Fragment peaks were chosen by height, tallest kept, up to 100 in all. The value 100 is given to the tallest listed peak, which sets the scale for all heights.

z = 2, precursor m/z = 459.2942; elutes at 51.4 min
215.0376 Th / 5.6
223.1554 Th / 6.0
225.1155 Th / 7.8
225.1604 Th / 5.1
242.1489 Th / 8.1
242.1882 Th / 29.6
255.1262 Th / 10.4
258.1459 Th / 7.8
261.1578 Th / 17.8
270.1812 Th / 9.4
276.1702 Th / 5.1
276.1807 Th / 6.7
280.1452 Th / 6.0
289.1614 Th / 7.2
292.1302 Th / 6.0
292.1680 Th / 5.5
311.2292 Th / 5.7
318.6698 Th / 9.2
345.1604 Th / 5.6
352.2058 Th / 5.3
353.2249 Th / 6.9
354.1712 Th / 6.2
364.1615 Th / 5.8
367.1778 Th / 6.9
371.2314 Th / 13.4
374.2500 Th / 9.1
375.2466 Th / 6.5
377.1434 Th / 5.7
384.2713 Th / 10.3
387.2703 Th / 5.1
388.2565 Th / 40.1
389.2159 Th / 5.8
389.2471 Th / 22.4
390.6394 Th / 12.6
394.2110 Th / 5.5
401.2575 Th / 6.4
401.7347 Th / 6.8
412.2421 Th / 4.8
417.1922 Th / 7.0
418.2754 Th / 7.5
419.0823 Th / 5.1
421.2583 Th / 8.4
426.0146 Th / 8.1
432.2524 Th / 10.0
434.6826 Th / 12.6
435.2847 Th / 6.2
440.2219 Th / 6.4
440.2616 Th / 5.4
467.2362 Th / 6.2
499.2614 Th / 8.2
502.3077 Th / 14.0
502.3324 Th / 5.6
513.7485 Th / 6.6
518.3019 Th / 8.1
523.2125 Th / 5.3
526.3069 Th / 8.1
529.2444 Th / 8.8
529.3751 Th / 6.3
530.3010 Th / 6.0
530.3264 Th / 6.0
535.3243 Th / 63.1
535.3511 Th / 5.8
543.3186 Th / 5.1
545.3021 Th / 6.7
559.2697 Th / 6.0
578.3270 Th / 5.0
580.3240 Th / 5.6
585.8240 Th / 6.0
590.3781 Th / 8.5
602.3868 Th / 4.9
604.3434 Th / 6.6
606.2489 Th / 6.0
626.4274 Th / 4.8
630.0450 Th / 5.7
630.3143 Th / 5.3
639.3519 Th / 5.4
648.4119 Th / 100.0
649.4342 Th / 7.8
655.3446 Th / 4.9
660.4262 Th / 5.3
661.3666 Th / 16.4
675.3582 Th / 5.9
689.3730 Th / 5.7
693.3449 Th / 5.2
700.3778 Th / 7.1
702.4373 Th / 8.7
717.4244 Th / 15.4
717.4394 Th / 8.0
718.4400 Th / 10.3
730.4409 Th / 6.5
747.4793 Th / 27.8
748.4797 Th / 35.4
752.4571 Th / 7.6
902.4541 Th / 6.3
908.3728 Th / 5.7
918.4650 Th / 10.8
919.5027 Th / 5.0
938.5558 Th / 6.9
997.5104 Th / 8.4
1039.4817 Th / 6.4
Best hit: [Carbamidomethyl]-IVLFLQK
How sure: 0.85
Competing matches: none
Modifications: carbamidomethylation on the N-terminus; Explained intensity: 31%; Bond coverage: 4 of 6; Source protein: Unconventional myosin-Id (MYO1D, O94832); Organism: Homo sapiens; Residues the ladder does not order: L5-K7
Interpreted peaks: 242.1882 (a2) | 258.1459 (y2-17) | 270.1812 (b2) | 371.2314 (y3-17) | 388.2565 (y3) | 389.2159 (int. FLQ) | 518.3019 (y4-17) | 535.3243 (y4) | 648.4119 (y5) | 730.4409 (y6-17) | 747.4793 (y6)

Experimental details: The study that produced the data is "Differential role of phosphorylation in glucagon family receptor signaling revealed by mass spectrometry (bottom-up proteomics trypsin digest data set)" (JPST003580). Material from Homo sapiens was analysed. The study asks which C-terminal tail residues of glucagon-family class B1 GPCRs (GCGR, GIPR, GLP-1R) become phosphorylated after agonist stimulation. In this bottom-up dataset, HEK293-derived cells transiently expressing FLAG-tagged GCGR or GIPR were stimulated for 10 min with 1 µM native peptide agonist or DMSO vehicle. In a further GCGR experiment, cells were treated with a biotinylated agonist or antagonist and the receptor was enriched on streptavidin. Receptors were immunoprecipitated or enriched and digested with trypsin for phosphopeptide quantification. Sample conditions: strain: FreeStyle 293-F; material: cells; treatment: vehicle (DMSO); time: 10 min. The protease used was trypsin.